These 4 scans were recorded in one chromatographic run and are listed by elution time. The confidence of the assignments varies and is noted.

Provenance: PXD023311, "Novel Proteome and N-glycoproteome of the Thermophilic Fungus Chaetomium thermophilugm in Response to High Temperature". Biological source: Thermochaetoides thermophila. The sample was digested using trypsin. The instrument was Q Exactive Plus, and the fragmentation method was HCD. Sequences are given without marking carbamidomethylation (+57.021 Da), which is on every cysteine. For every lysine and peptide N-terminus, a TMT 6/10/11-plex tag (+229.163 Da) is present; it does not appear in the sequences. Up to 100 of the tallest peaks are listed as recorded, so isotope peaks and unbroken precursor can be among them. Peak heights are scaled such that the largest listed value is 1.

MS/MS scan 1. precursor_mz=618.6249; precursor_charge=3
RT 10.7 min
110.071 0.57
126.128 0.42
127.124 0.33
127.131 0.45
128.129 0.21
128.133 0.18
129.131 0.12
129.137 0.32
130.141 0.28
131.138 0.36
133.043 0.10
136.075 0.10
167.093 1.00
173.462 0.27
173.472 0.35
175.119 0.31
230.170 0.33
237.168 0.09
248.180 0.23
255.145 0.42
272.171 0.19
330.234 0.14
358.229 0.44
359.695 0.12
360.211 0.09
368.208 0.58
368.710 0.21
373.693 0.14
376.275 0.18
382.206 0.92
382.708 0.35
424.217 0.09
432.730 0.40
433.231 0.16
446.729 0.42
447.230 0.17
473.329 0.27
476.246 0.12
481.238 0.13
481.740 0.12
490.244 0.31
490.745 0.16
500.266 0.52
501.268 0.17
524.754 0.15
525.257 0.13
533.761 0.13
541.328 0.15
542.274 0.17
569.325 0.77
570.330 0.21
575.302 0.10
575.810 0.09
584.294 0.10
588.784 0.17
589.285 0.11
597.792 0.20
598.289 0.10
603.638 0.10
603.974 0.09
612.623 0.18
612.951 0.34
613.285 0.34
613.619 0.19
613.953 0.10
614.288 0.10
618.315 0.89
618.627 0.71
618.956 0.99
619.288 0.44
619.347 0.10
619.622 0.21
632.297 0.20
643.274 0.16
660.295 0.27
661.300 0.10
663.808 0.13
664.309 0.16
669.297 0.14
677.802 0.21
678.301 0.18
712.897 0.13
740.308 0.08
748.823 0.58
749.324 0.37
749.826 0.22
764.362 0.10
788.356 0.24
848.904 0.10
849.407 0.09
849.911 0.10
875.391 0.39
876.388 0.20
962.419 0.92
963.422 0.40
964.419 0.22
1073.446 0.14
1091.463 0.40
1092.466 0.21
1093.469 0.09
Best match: not identified

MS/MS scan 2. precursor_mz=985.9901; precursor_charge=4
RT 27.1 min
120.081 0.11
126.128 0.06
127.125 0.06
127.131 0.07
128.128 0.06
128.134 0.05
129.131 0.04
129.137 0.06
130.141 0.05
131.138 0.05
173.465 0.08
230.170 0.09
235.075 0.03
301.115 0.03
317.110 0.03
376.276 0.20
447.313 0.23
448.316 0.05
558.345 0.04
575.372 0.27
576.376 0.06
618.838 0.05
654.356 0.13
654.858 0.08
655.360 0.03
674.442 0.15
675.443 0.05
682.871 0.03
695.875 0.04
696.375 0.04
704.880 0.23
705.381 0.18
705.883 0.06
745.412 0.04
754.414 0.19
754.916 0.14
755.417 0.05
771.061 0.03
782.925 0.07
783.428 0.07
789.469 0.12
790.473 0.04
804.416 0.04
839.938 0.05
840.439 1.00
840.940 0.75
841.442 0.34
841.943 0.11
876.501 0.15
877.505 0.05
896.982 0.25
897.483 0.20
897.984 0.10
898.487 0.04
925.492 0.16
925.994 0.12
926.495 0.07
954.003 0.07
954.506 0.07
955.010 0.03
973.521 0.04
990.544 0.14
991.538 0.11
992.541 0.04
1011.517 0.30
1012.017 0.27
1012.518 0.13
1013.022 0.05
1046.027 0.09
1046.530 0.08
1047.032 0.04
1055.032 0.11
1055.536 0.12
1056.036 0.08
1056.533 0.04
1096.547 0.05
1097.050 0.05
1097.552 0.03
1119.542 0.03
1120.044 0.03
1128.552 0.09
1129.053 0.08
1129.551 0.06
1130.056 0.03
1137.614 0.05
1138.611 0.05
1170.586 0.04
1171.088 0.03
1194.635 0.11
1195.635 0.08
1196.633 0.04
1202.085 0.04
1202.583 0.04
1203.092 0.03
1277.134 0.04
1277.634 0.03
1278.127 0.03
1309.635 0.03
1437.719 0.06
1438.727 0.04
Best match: none found

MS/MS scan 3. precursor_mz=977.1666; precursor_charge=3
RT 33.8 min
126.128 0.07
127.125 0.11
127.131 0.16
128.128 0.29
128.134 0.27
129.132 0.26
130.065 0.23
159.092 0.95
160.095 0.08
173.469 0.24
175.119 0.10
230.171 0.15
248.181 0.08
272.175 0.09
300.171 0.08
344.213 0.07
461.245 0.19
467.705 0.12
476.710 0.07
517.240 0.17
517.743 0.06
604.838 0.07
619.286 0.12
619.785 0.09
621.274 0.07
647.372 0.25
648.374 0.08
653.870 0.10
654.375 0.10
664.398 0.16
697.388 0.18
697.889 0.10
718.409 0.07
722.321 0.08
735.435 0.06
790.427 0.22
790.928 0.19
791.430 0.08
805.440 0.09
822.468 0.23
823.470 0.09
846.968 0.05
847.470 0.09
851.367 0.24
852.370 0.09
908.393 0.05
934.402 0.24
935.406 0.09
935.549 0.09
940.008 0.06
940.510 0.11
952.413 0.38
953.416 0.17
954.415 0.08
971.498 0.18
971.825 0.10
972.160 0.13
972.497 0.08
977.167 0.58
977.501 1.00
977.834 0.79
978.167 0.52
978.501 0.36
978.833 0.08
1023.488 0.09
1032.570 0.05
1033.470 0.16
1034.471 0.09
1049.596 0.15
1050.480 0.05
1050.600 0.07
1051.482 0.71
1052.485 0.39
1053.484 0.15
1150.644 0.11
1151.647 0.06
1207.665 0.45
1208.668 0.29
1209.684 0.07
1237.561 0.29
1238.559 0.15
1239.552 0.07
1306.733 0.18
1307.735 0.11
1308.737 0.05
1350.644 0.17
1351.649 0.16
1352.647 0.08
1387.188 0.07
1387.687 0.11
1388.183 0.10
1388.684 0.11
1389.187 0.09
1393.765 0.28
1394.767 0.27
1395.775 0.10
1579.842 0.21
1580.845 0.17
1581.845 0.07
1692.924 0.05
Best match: no confident match

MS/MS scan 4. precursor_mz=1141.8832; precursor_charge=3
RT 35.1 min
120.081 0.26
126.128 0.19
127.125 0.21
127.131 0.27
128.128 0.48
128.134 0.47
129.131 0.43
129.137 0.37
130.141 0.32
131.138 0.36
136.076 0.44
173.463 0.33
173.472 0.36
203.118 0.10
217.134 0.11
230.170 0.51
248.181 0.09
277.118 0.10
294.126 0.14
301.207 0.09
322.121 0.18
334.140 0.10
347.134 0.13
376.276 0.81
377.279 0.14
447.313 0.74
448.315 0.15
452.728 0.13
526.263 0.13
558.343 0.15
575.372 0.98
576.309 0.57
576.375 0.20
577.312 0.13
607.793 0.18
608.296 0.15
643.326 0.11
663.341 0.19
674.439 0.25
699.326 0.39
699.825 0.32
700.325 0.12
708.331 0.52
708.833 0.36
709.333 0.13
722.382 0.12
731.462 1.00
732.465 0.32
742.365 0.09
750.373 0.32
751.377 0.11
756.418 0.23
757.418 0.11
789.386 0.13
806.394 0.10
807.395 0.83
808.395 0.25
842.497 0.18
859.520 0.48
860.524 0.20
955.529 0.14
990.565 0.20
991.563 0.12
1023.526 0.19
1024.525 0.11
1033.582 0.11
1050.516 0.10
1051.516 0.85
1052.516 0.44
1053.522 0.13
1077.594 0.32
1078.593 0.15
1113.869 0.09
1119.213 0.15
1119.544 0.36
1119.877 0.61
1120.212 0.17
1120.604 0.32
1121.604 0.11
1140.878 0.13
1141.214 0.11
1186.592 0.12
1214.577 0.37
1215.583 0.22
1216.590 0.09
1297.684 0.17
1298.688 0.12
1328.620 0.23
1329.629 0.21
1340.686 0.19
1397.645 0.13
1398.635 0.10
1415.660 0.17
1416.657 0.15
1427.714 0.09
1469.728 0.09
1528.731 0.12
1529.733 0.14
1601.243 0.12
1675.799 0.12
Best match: no peptide assigned